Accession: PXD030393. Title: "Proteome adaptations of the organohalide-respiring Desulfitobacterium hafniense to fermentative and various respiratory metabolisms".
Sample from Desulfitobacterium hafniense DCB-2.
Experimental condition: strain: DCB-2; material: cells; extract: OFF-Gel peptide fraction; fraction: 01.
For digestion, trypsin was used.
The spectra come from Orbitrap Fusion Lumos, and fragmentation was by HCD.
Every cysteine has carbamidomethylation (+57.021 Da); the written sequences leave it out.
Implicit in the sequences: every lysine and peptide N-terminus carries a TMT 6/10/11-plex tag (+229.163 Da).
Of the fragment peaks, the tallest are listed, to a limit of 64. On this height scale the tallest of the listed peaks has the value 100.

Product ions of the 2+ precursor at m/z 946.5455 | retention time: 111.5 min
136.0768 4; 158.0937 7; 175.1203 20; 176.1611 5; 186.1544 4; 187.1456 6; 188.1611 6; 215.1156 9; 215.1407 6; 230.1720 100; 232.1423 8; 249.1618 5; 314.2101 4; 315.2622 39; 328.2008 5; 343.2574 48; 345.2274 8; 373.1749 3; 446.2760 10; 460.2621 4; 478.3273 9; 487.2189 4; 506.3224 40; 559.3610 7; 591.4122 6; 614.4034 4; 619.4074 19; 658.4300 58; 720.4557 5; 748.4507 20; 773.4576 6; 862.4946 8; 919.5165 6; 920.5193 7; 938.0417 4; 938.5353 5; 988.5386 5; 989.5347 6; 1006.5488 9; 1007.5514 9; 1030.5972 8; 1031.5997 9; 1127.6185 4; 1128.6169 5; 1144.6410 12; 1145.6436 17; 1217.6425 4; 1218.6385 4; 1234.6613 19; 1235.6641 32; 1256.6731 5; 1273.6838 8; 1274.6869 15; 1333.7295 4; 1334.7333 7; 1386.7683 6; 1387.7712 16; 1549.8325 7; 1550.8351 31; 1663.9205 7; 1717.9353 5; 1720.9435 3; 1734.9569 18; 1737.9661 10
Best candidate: IYLENGSLDVITLGR
Estimated probability: 0.99
Modifications: only the fixed ones; Molecular formula: C82[13C]4H143N20[15N]O26; Calculated monoisotopic mass: 1891.0618 Da; Precursor mass error: +7.8 ppm; Intensity explained: 73%; Cleavages seen: 14 of 14; Protein match: Glucose-1-phosphate thymidylyltransferase (Dhaf_4472, B8FWH6); Position in protein: 203-217; Organism: Desulfitobacterium hafniense
Interpreted peaks: 230.1720 = cleaved tag; 658.4300 = y6; 343.2574 = b1; 506.3224 = b2; 315.2622 = a1; 175.1203 = y1; 748.4507 = b4; 1234.6613 = b9; 619.4074 = b3; 1144.6410 = y11; 446.2760 = y4; 1007.5514 = b7 13C; 215.1156 = y2-NH3; 1006.5488 = b7; 1031.5997 = y10 13C; 478.3273 = a2; 1273.6838 = y12; 232.1423 = y2; 1030.5972 = y10; 345.2274 = y3; 862.4946 = b5; 1549.8325 = y14; 158.0937 = y1-NH3; 559.3610 = y5; 920.5193 = b6 13C; 1386.7683 = y13; 187.1456 = internal-IT-CO; 591.4122 = a3; 773.4576 = y7; 919.5165 = b6; 215.1407 = internal-IT; 328.2008 = y3-NH3; 1128.6169 = y11-NH3 13C; 720.4557 = a4; 988.5386 = b7-H2O; 1127.6185 = y11-NH3; 136.0768 = immonium Y; 1218.6385 = b9-NH3 13C; 1217.6425 = b9-NH3; 1333.7295 = b10; 314.2101 = internal-VIT; 373.1749 = internal-GSLD